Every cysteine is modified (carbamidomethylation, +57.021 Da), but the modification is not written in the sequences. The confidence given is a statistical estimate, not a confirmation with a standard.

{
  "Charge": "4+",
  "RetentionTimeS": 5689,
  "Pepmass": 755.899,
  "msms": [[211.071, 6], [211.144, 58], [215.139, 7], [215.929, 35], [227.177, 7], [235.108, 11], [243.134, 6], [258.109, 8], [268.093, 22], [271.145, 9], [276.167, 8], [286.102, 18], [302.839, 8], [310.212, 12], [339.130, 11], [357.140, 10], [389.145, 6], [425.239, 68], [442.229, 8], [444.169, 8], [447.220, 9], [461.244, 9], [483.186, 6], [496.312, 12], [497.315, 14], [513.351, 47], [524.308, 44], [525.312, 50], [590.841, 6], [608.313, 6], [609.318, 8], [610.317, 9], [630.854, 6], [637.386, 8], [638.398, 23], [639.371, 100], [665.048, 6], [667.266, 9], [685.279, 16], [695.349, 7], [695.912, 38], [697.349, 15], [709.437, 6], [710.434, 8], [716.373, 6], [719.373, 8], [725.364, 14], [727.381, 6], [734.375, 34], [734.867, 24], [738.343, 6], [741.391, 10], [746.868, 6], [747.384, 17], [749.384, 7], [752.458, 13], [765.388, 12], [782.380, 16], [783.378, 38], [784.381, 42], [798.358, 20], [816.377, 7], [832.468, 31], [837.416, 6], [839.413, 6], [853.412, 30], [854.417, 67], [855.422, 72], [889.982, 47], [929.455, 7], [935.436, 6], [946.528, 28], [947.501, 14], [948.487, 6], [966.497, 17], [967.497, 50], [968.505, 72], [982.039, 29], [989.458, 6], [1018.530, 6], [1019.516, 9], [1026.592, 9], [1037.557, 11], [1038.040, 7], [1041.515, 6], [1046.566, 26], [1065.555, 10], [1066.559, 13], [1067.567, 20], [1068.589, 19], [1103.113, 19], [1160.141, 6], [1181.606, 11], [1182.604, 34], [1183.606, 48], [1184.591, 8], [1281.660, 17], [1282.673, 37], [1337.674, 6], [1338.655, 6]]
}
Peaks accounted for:
* 513.351 = y4
* 276.167 = y7³⁺
* 590.841 = y10²⁺
* 639.371 = y11²⁺
* 695.912 = y12²⁺
* 752.458 = y13²⁺
* 832.468 = y14²⁺
* 889.982 = y15²⁺
* 946.528 = y16²⁺
* 982.039 = y17²⁺
* 1046.566 = y18²⁺
* 1103.113 = y19²⁺
* 286.102 = b3
* 357.140 = b4
* 444.169 = b5
* 816.377 = b9
* 929.455 = b10
* 630.854 = y11-NH3²⁺
* 1037.557 = y18-H2O²⁺
* 1038.040 = y18-NH3²⁺
* 268.093 = b3-H2O
* 339.130 = b4-H2O
* 483.186 = b6-H2O
* 685.279 = b8-H2O
* 798.358 = b9-H2O
* 258.109 = a3
* 442.229 = internal PTDK
ID: [Delta:H(2)C(2)]-DGSASGTTLLEALDCILPPTRPTDKPLR
Match confidence: 70%
Neutral mass: 3019.567 Da

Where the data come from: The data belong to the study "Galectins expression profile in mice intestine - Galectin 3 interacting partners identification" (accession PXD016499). The sample is from Mus musculus. Sample conditions: strain: C57BL/6; material: jejunum enterocytes. Cleavage enzyme: trypsin. How were the ions fragmented? By HCD.